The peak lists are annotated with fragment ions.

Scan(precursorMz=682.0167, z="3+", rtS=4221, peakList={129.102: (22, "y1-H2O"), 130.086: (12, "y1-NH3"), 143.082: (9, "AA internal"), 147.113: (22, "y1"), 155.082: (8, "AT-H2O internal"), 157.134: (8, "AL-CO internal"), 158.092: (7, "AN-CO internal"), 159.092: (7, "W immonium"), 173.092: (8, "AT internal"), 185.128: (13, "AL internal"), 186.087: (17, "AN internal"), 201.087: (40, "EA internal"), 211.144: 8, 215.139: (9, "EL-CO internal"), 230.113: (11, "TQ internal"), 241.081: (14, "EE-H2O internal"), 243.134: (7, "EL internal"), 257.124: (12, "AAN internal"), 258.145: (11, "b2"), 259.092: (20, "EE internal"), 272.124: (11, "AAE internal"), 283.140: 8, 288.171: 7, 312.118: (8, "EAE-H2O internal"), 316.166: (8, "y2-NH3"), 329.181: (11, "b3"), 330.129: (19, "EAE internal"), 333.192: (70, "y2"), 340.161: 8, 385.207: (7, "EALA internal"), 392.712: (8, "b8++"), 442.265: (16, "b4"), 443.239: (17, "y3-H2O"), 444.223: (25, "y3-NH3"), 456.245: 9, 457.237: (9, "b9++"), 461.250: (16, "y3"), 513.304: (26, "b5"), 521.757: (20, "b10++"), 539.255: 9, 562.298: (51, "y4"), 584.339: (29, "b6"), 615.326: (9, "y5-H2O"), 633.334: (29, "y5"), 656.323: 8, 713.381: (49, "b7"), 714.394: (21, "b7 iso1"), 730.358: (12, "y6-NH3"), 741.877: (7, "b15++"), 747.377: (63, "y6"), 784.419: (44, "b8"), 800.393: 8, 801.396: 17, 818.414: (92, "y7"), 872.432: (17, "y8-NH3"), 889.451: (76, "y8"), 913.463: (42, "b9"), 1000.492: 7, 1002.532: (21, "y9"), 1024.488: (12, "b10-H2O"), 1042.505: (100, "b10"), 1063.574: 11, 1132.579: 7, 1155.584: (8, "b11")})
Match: KEALAAEAEELAANATQWK
Match confidence: 0.99
Next best: -
Modified residues: none | Theoretical neutral mass: 2043.0273 Da | Matched intensity: 92% | Bond coverage: 17 of 18 | Observed mass: 2043.028 Da | Order not fixed by the main ion series: K1-E2

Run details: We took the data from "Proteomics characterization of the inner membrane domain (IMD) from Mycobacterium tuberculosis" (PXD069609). Sample from Mycobacterium tuberculosis TBR27. The sample: material: inner membrane domain fraction; medium: Middlebrook 7H9 with OADC. The protease used was trypsin. The instrument used was Q Exactive.